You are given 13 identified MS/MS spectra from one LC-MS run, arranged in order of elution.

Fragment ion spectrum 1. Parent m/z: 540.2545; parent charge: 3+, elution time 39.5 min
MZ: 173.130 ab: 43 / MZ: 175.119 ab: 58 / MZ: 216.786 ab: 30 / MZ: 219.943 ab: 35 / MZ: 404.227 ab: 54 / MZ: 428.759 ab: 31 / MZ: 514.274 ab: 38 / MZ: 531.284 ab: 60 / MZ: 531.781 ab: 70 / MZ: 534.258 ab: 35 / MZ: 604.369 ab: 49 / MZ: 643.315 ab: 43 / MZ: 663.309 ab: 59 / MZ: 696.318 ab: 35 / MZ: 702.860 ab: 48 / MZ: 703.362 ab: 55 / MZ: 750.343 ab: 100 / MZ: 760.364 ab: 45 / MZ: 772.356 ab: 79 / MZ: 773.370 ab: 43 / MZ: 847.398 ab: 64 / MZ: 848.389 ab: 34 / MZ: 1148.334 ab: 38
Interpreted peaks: y_1 (175.119); y_4 (404.227); y_7 (663.309); y_8 (750.343); y_9 (847.398); b_5 (514.274); b_6 (643.315); b_7 (772.356); parent-H2O³⁺ (534.258)
Call: KGAAWEEPSSGN(+0.98)GTAR, probability 0.85; none of these, probability 0.15
Protein: Protein RCC2 (Rcc2, Q8BK67) | Protein positions: 5-20

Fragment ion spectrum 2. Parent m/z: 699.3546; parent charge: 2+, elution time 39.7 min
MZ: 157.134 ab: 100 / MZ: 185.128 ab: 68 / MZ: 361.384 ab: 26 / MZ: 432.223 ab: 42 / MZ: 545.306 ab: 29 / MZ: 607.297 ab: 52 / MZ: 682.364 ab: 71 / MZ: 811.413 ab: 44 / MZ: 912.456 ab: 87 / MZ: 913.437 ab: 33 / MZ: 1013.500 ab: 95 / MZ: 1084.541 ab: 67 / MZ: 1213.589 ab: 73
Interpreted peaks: y_3 (432.223); y_4 (545.306); y_5 (682.364); y_6 (811.413); y_7 (912.456); y_8 (1013.500); y_9 (1084.541); y_10 (1213.589); y_10²⁺ (607.297); b_2 (185.128); a_2 (157.134)
Call: ALEATTEHIRQE, probability 0.99
Protein: Talin-1 (Tln1, P26039) | Protein positions: 2145-2156

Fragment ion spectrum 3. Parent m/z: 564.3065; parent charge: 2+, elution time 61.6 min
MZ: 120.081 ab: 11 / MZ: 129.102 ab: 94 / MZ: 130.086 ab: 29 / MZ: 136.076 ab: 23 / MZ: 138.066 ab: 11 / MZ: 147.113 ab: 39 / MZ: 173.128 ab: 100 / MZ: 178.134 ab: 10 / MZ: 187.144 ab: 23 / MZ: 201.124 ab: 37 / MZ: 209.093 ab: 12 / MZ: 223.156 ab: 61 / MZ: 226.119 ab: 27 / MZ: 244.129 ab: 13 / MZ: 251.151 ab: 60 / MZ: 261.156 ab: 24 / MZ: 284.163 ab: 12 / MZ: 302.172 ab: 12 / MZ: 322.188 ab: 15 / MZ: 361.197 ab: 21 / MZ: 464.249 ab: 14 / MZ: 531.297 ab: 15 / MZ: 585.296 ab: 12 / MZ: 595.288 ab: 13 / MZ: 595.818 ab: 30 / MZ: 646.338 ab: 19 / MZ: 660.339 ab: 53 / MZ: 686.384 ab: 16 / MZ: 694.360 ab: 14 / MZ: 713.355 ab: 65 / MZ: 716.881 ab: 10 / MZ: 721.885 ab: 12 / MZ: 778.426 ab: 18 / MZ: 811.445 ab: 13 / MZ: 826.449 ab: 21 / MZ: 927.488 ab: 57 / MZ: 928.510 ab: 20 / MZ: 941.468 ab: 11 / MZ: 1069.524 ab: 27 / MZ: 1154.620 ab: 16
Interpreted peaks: y_1 (147.113); y_5 (585.296); y_7 (713.355); y_8 (826.449); y_9 (927.488); y_9²⁺ (464.249); b_2 (201.124); b_3 (302.172); y_1-H2O (129.102); y_1-NH3 (130.086); b_3-H2O (284.163); a_2 (173.128)
Call: TVTLGAHDVSK, probability 0.99

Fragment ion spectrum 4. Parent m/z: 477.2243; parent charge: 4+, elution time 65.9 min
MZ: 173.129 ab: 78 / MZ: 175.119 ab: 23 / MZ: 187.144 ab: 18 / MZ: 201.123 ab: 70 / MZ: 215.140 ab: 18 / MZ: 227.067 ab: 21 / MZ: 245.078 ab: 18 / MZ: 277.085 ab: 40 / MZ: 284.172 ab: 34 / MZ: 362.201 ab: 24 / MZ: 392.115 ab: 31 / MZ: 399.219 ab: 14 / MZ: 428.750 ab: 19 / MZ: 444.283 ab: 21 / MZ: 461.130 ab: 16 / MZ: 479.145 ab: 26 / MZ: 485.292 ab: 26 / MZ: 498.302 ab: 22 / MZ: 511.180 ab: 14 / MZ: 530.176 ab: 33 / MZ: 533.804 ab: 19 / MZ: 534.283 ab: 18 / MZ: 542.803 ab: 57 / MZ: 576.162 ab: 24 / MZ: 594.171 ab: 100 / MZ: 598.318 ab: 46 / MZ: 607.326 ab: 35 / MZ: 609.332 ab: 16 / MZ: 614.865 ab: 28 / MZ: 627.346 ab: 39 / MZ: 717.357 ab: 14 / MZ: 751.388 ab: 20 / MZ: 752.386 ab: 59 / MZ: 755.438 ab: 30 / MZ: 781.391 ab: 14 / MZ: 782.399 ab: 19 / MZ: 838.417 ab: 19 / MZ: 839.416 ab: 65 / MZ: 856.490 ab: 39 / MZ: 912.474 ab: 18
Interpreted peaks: y_2 (284.172); y_4 (498.302); y_5 (627.346); y_6 (755.438); y_7 (856.490); y_7²⁺ (428.750); y_8²⁺ (485.292); y_9²⁺ (542.803); y_9³⁺ (362.201); y_10²⁺ (607.326); b_2 (277.085); b_3 (392.115); b_4 (479.145); b_5 (594.171); y_5-H2O (609.332); y_9-H2O²⁺ (533.804); y_10-H2O²⁺ (598.318); b_4-H2O (461.130); b_5-CH4SO (530.176); b_5-H2O (576.162); int. LT-CO (187.144); int. LT (215.140); int. ED-H2O (227.067); int. ED (245.078)
Call: M(+15.99)EDSDVEDLTKETLHK, probability 0.99
Protein: Legumain (Lgmn, O89017) | Protein positions: 240-255

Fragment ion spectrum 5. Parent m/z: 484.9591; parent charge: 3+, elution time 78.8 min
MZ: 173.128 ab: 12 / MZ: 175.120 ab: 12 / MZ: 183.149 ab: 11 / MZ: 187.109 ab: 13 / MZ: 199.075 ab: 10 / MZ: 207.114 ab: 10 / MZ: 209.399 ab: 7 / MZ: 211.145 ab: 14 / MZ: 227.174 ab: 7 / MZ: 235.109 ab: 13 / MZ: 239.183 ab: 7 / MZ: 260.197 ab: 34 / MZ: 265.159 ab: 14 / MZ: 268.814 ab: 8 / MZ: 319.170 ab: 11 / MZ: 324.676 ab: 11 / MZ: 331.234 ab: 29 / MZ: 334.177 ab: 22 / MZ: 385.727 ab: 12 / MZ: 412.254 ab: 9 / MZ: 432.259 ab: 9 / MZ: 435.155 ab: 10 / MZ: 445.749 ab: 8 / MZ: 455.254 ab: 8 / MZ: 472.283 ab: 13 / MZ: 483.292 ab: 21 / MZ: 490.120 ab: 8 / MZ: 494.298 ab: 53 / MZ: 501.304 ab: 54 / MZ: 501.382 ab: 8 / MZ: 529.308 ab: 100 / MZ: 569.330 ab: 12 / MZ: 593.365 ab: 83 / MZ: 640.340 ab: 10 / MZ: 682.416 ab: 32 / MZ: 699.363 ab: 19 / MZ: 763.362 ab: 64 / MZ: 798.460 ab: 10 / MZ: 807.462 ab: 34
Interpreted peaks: y_1 (175.120); y_3 (319.170); y_4 (432.259); y_5 (529.308); y_5²⁺ (265.159); y_7²⁺ (385.727); b_5 (569.330); b_6 (682.416); y_6-NH3 (640.340)
Call: TEKPLILQPLGSR isolated at M+1, probability 0.99
Protein: CD2-associated protein (Cd2ap, Q9JLQ0) | Protein positions: 241-253

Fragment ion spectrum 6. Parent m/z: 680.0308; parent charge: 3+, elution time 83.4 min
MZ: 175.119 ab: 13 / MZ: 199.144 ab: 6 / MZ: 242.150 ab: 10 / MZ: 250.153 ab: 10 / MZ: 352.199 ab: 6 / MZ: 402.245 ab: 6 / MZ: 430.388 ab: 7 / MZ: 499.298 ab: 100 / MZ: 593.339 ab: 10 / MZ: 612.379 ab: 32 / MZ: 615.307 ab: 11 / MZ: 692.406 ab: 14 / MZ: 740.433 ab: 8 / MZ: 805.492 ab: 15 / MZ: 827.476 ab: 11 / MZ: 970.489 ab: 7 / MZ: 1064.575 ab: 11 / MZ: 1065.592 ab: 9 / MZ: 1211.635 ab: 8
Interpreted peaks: y_1 (175.119); y_4 (402.245); y_5 (499.298); y_5²⁺ (250.153); y_6 (612.379); y_7 (740.433); y_8 (827.476); b_2 (242.150); b_5 (593.339); b_6 (692.406); b_7 (805.492); b_10 (1064.575); int. TLH (352.199)
Call: IQTLHVLSGDM(+15.99)SQLPAGVR, probability 0.99
Protein: Phosphoenolpyruvate carboxykinase [GTP], mitochondrial (Pck2, Q8BH04) | Protein positions: 27-45

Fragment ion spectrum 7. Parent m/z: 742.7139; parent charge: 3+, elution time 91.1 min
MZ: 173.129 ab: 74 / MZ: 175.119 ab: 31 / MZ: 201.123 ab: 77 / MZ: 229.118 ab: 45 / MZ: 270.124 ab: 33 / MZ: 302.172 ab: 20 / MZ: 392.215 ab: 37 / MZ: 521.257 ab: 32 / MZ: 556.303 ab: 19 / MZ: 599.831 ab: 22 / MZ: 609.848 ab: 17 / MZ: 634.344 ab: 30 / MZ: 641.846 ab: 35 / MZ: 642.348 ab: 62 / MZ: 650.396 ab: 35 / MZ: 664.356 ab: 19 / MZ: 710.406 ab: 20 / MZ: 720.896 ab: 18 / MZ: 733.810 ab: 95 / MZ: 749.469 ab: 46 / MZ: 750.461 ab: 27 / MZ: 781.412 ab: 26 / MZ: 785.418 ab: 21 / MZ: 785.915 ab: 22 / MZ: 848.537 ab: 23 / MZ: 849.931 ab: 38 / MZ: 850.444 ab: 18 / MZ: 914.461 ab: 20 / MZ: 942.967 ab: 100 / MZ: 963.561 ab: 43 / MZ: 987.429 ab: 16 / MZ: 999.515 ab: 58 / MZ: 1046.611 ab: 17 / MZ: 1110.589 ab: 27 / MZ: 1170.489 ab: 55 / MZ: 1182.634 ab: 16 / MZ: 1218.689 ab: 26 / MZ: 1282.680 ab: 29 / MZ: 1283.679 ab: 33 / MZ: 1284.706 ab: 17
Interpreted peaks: y_1 (175.119); y_11²⁺ (599.831); y_12²⁺ (664.356); y_13²⁺ (720.896); y_14²⁺ (785.418); y_15²⁺ (849.931); y_16²⁺ (914.461); y_17²⁺ (942.967); y_18²⁺ (999.515); b_2 (229.118); y_10-NH3 (1110.589); a_2 (201.123); y_14²⁺ iso1 (785.915)
Call: VELGEEELEAVTARPEAVER, probability 0.90
Protein: Bcl-2-like protein 13 (Bcl2l13, P59017) | Protein positions: 350-369

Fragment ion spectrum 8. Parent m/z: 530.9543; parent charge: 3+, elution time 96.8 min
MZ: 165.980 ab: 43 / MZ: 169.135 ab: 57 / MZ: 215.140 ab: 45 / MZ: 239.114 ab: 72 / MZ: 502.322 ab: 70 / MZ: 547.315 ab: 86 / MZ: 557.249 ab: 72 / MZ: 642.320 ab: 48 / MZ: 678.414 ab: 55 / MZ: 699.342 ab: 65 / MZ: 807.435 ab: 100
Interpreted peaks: y_5 (547.315); y_7 (807.435); b_2 (239.114); b_5 (557.249)
Call: THGNFILPYISTAR isolated at M+1, probability 0.85; none of these, probability 0.15
Protein: Cytosolic iron-sulfur assembly component 3 (Ciao3, Q7TMW6) | Protein positions: 200-213

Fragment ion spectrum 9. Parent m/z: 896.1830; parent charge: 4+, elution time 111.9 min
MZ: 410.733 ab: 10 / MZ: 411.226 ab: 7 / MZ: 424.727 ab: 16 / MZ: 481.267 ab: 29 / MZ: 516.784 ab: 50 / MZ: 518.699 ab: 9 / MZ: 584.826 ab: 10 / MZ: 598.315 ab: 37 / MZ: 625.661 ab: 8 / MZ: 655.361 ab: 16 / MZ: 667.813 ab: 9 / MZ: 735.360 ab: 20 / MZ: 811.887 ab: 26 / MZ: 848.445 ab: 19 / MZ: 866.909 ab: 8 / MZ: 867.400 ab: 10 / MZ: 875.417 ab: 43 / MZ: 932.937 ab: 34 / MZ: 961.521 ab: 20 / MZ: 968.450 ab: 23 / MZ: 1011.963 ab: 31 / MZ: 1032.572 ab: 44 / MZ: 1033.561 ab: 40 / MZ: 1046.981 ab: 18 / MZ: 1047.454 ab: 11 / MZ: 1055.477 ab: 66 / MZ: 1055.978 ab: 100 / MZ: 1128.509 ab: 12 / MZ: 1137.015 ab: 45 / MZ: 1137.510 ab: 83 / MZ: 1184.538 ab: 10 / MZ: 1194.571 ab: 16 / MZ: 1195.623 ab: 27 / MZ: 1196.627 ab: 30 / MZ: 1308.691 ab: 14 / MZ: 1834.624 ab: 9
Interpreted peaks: y_11²⁺ (667.813); y_15²⁺ (875.417); y_16²⁺ (932.937); y_17²⁺ (968.450); y_18²⁺ (1011.963); y_19²⁺ (1055.477); y_20²⁺ (1137.015); b_6 (735.360); b_7 (848.445); b_7²⁺ (424.727); b_8 (961.521); b_8²⁺ (481.267); b_9 (1032.572); b_9²⁺ (516.784); b_10 (1195.623); b_10²⁺ (598.315); y_15-NH3²⁺ (866.909); y_19-NH3²⁺ (1046.981); y_20-NH3²⁺ (1128.509); y_21-H2O²⁺ (1184.538); y_19²⁺ iso1 (1055.978); y_20²⁺ iso1 (1137.510); b_10 iso1 (1196.627)
Call: AFIHHELLAYLYSSADQSSLMEESAEQAQRR isolated at M+1, probability 0.90
Protein: Dynamin-2 (Dnm2, P39054) | Protein positions: 689-719

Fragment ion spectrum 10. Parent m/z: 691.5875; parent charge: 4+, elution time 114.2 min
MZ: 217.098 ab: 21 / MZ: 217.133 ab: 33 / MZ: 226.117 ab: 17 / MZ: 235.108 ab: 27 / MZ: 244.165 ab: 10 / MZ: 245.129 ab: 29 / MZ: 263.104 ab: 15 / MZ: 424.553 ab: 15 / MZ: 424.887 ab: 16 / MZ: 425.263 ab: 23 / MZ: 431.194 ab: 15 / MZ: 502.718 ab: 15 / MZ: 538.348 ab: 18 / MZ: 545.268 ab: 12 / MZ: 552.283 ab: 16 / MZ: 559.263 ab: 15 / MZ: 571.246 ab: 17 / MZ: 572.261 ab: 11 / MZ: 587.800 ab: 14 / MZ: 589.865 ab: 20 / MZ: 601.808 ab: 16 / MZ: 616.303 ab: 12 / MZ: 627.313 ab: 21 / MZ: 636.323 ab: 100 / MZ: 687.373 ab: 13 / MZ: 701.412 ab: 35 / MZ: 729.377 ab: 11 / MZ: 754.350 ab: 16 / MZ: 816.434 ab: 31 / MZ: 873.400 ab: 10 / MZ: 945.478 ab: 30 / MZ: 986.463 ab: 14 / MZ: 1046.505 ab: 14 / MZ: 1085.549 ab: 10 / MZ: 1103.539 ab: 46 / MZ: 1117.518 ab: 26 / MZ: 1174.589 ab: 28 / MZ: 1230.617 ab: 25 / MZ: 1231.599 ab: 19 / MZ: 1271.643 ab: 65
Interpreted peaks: y_3 (425.263); y_4 (538.348); y_5 (701.412); y_6 (816.434); y_7 (945.478); y_9 (1103.539); y_9²⁺ (552.283); y_10 (1174.589); y_10²⁺ (587.800); y_11 (1271.643); y_11²⁺ (636.323); y_11³⁺ (424.553); y_20³⁺ (729.377); b_2 (263.104); y_9-H2O (1085.549); y_11-H2O²⁺ (627.313); a_2 (235.108); int. PF-CO (217.133); int. PF (245.129); int. DPFA (431.194); y_11³⁺ iso1 (424.887)
Call: FDPFADASKGDDLLPAGTEDYIHIR, probability 0.90
Protein: Eukaryotic translation initiation factor 1 (Eif1, P48024) | Protein positions: 10-34

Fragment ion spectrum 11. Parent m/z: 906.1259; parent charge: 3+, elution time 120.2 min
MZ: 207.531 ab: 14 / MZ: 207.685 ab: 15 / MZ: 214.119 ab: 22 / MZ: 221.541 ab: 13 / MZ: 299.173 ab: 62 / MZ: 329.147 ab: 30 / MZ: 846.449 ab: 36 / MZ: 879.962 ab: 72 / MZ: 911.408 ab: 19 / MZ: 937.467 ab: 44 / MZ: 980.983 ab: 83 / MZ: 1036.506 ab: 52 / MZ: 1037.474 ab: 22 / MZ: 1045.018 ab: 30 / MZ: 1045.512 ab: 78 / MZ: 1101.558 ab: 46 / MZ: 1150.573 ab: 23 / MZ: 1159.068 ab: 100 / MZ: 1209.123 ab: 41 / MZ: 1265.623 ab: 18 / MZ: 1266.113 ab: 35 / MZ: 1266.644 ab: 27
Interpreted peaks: y_7 (846.449); y_16²⁺ (879.962); y_17²⁺ (937.467); y_18²⁺ (980.983); y_19²⁺ (1045.018); y_20²⁺ (1101.558); y_21²⁺ (1159.068); y_23²⁺ (1265.623); b_3 (299.173); y_19-NH3²⁺ (1036.506); y_21-NH3²⁺ (1150.573); int. NV (214.119); int. NVD (329.147); y_19²⁺ iso1 (1045.512)
Call: AINVDLQSDAALQVDISDALSERDR isolated at M+2, probability 0.90
Protein: Sorting nexin-6 (Snx6, Q6P8X1) | Protein positions: 21-45

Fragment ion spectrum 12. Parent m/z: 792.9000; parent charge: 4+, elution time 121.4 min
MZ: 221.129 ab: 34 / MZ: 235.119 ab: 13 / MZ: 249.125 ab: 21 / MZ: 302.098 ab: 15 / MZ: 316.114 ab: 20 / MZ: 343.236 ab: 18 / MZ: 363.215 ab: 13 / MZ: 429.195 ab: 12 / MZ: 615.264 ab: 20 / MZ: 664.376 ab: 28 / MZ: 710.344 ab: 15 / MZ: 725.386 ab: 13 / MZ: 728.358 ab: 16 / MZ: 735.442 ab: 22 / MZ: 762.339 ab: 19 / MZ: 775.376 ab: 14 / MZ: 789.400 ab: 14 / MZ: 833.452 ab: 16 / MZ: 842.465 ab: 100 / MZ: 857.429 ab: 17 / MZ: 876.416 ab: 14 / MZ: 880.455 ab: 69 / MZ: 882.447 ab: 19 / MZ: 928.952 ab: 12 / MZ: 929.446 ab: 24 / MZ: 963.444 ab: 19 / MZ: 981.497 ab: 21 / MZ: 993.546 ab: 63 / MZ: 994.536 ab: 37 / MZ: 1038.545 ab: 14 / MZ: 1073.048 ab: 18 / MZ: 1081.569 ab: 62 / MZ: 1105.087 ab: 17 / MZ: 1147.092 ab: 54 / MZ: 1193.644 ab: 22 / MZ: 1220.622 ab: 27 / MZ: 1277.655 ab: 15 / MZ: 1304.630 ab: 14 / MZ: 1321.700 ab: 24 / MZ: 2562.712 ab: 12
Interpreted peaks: y_5 (664.376); y_7 (880.455); y_8 (993.546); y_10 (1193.644); y_11 (1321.700); y_14²⁺ (842.465); y_16²⁺ (981.497); y_18²⁺ (1081.569); y_19²⁺ (1147.092); y_20²⁺ (1220.622); b_6 (615.264); b_7 (728.358); y_14-H2O²⁺ (833.452); y_18-NH3²⁺ (1073.048); b_7-H2O (710.344); int. PH (235.119); int. GED (302.098); int. EDA (316.114); int. PHK (363.215)
Call: IGEDAELFMSLYDPHKQTVISENYLVR isolated at M+1, probability 0.90
Protein: Dedicator of cytokinesis protein 2 (Dock2, Q8C3J5) | Protein positions: 234-260

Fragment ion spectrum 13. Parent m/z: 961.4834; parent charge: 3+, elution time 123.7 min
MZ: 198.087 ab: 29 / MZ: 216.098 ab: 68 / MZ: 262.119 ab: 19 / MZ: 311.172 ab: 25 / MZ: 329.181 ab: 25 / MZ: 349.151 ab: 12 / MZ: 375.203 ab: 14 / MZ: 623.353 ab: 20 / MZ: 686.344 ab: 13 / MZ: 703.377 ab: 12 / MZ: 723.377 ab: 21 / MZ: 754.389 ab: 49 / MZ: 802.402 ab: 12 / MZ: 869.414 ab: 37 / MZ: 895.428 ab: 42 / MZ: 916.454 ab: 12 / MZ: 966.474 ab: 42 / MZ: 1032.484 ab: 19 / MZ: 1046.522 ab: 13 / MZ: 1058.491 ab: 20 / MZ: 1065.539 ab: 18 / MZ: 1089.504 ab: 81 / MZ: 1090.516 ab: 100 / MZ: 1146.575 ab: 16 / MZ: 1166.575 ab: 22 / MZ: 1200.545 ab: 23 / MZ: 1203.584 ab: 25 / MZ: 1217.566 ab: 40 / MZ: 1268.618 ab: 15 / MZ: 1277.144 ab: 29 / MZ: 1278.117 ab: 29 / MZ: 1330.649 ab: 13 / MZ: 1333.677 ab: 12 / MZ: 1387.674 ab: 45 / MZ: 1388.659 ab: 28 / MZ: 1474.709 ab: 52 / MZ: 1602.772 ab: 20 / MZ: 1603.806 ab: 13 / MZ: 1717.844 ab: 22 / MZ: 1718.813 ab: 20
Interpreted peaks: y_5 (623.353); y_6 (754.389); y_7 (869.414); y_8 (1032.484); y_9 (1089.504); y_10 (1217.566); y_11 (1330.649); y_12 (1387.674); y_13 (1474.709); y_14 (1602.772); y_15 (1717.844); y_18²⁺ (1046.522); y_20²⁺ (1146.575); y_21²⁺ (1203.584); y_22²⁺ (1277.144); y_23²⁺ (1333.677); b_2 (216.098); b_3 (329.181); b_6 (703.377); y_10-NH3 (1200.545); y_22-NH3²⁺ (1268.618); b_2-H2O (198.087); b_3-H2O (311.172); b_6-NH3 (686.344); b_17-H2O²⁺ (916.454); int. FN (262.119); int. SNF (349.151); int. LFN (375.203); y_9 iso1 (1090.516)
Call: NTLFNLSNFLDKSGLQGYDMSTFIR isolated at M+1, probability 0.99
Protein: Phosphatidylinositol-binding clathrin assembly protein (Picalm, Q7M6Y3) | Protein positions: 101-125

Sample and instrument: This sample is of Mus musculus origin. Enzyme: trypsin. Fragment spectra were generated by HCD and measured on Orbitrap Exploris 480.